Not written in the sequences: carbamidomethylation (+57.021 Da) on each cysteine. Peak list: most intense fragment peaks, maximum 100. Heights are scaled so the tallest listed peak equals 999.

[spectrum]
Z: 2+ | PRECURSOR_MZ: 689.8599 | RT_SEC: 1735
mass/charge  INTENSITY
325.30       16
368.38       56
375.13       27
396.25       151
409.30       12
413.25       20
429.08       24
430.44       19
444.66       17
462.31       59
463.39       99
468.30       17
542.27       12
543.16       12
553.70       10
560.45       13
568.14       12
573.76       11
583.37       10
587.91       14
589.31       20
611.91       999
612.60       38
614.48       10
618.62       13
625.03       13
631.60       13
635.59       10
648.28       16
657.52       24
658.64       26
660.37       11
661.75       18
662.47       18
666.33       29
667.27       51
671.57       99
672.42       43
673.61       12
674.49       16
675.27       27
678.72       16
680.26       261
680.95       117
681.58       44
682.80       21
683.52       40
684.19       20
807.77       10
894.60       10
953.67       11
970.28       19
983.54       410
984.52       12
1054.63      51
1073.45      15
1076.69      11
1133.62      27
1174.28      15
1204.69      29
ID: GVPAAPVTNYYAR 0.99
Modified residues: none; Elemental formula: C63H95N17O18; Calculated monoisotopic mass: 1377.7041 Da; Error: +0.8 ppm; Bond coverage: 4 of 12; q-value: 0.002; Observed mass: 1377.705 Da; Stretches of unproven order: G1-V2, P3-A4, P6-Y11, A12-R13
Assigned peaks: a5 = 368.38, b5 = 396.25, y11++ = 611.91, precursor-H2O++ = 680.95, y8 = 983.54, y8 M+1 = 984.52, y9 = 1054.63, b11 = 1133.62

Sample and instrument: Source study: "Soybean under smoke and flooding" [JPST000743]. Digestion of the proteins employed trypsin. Instrument: LTQ Orbitrap. Low-resolution MS/MS; allow 0.5 m/z on fragment masses.